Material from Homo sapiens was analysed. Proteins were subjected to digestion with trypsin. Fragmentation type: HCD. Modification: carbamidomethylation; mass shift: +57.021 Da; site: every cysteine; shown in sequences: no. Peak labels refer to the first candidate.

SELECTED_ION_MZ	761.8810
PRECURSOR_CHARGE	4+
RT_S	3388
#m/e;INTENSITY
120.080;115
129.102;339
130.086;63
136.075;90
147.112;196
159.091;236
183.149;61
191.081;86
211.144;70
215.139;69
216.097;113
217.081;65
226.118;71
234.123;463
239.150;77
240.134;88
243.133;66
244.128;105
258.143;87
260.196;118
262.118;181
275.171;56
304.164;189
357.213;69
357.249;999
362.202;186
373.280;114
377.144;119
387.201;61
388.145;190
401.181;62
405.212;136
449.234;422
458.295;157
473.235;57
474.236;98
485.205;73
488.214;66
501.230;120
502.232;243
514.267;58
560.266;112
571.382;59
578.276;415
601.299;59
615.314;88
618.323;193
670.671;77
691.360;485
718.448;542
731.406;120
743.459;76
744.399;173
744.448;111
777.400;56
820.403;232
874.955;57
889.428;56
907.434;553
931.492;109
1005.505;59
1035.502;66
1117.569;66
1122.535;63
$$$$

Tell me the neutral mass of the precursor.
3043.495 Da, found by subtracting 1.00728 from the m/z and multiplying the difference by 4.

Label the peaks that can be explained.
120.080 immonium F, 129.102 y1-H2O, 130.086 y1-NH3, 136.075 immonium Y, 147.112 y1, 159.091 immonium W, 215.139 EL-CO internal, 216.097 SQ internal, 217.081 ES internal, 234.123 a2, 243.133 EL internal, 244.128 DK internal, 258.143 y2-NH3, 262.118 b2, 275.171 y2, 357.213 DKI internal, 362.202 y3, 377.144 b3, 449.234 y4, 488.214 b4-NH3, 560.266 y5-H2O, 578.276 y5, 601.299 b5-NH3, 618.323 b5, 670.671 b16(3+), 691.360 y6, 731.406 b6, 820.403 y7, 889.428 y8-H2O, 907.434 y8, 931.492 b8, 1005.505 b16(2+), 1035.502 y9, 1117.569 b9

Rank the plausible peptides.
1) NFDKILAEWKQKYEESQSELESSQK, 99%

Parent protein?
Myosin-6 (MYH6, P13533), residues 1450 to 1474 (not unique: other genes encoding it, 1).

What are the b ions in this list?
b2, b3, b5, b6, b8, b9 and b16.